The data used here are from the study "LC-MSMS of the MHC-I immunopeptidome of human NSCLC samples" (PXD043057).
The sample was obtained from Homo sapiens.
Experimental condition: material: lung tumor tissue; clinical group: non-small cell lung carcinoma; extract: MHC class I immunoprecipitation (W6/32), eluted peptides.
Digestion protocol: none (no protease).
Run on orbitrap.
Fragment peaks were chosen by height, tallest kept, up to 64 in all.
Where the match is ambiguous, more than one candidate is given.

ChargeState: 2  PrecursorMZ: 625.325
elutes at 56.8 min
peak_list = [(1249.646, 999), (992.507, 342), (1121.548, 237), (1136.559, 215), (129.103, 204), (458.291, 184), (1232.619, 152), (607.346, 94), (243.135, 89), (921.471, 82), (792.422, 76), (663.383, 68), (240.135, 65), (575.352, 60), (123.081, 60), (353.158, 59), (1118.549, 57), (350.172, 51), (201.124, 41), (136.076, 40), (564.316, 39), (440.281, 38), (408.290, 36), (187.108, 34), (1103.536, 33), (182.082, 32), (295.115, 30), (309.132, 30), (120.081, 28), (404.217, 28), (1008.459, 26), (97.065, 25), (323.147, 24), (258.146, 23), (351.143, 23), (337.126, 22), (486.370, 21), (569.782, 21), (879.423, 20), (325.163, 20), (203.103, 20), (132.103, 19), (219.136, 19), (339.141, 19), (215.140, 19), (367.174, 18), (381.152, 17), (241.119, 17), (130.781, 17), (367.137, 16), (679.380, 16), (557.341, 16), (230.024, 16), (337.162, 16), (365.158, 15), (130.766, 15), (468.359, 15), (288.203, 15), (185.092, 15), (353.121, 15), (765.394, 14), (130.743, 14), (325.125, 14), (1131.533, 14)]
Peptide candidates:
1. KEAEEVFERI: 99%
Chemical formula: C55H88N14O19
Intensity explained: 51%
Bond coverage: 8 of 9
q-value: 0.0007
Observed mass: 1248.635 Da
Fragment matches:
* 120.08 = immonium F
* 132.10 = y1
* 240.14 = b2-H2O
* 241.12 = b2-NH3
* 258.15 = b2
* 288.20 = y2
* 564.32 = y4
* 663.38 = y5
* 792.42 = y6
* 921.47 = y7
* 992.51 = y8
* 1103.54 = y9-H2O
* 1118.55 = b9
* 1121.55 = y9
* 1249.65 = p